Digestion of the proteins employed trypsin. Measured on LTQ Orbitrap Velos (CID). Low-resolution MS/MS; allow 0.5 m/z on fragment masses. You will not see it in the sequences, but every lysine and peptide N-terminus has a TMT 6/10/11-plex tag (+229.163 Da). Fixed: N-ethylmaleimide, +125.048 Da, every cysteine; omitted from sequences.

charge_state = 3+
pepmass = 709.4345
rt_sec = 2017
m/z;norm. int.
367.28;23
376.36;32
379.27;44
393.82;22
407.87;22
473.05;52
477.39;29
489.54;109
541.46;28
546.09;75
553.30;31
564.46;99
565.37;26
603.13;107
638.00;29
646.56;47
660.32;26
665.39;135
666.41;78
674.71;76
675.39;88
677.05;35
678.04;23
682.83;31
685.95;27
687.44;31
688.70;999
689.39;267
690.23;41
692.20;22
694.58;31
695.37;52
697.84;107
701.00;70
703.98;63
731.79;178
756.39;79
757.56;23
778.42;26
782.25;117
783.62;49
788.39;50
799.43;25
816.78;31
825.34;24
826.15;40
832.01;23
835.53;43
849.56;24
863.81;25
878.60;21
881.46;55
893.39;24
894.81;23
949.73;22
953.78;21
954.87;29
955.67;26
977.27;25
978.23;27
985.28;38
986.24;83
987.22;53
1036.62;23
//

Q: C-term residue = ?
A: It is lysine (K).

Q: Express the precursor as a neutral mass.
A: Multiplying (m/z − 1.00728) by 3 gives a neutral mass of 2125.282 Da.

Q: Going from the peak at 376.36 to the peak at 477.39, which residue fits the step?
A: The separation is 101.03, consistent with threonine (T) at residue mass 101.05.

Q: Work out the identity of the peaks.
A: 376.36 -> y1 +K | 477.39 -> y2 +T | 564.46 -> y3 +S | 665.39 -> y4 +T | 778.42 -> y5 +L | 835.53 -> y6 +G | 1036.62 -> y8 +NS | 489.54 -> b4^2 | 603.13 -> b6^2 +LN | 675.39 -> b8^2 +SG | 731.79 -> b9^2 +L | 782.25 -> b10^2 +T | 565.37 -> y3 isotope

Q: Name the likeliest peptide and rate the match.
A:
1. KNIYLNSGLTSTK 99%

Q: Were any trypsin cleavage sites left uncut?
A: The enzyme failed to cut after K1, giving a count of 1.

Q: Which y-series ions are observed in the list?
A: y1, y2, y3, y4, y5, y6 and y8.

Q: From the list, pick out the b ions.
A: b4, b6, b8, b9 and b10.